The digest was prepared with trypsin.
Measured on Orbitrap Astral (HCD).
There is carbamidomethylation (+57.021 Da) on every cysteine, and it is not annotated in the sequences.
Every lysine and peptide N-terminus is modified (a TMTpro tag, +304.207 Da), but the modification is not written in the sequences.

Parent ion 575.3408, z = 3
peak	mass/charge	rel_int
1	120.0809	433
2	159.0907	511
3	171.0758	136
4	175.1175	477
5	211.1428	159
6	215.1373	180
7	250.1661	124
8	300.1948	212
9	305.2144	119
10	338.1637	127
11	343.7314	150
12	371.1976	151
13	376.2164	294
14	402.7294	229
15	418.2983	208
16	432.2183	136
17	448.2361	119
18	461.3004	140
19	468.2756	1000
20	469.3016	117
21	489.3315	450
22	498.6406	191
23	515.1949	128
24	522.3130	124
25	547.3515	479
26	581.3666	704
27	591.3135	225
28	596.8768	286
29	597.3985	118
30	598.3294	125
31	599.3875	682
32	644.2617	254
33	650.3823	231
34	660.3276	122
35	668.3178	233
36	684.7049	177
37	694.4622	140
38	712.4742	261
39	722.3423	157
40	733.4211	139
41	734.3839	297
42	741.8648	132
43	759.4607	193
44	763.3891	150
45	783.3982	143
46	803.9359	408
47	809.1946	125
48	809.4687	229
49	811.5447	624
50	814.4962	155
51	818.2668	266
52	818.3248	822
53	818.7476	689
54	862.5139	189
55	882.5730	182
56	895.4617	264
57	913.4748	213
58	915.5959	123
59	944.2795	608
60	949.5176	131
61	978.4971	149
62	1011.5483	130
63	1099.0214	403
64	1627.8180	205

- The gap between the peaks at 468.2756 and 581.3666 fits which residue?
  The gap is 113.0910, which matches leucine or isoleucine (L/I), residue mass 113.0841.

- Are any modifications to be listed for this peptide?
  No.

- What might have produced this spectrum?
  YLCTAVLPLLTR 0.99

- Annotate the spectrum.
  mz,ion
175.1175,y1
300.1948,y5²⁺
305.2144,whole tag
468.2756,b1
581.3666,b2
599.3875,y5
694.4622,y6-H2O
712.4742,y6
811.5447,y7
882.5730,y8
895.4617,b5-H2O
913.4748,b5

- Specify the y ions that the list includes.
  y1, y5, y6, y7 and y8.